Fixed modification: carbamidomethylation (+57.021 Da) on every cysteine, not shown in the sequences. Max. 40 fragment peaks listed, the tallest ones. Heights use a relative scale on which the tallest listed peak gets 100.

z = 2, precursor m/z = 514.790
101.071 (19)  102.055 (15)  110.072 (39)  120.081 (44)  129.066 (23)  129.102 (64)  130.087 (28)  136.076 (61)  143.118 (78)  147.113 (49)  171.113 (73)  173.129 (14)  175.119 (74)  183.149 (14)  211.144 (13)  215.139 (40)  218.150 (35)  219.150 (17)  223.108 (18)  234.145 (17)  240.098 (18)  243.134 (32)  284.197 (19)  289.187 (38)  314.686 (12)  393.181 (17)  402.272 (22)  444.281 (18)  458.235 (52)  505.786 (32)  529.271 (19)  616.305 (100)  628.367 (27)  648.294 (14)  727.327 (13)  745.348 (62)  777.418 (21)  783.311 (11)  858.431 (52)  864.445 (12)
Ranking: {"QQQEILAAK": "99%"}
Mods: none
Formula: C44H77N13O15
Explained intensity: 25%
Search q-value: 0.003
Source protein: COP9 signalosome complex subunit 5 (COPS5, Q92905)
Location: 35-43
Species: Homo sapiens
Precursor neutral mass: 1027.565 Da
Order not shown by the fragments: Q1-I5
Matched peaks:
a1	101.071
imm(E)	102.055
y1-H2O	129.102
y1-NH3	130.087
y1	147.113
y2	218.150
b2-NH3	240.098
y3	289.187
y4	402.272
prec-H2O^2+	505.786
b8-H2O	864.445

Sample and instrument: The specimen is from Homo sapiens. Experimental condition: material: brain tissue; clinical group: idiopathic Parkinson's disease. The enzyme used for digestion was trypsin. The fragmentation method was HCD, and the measurements were made on Q Exactive HF.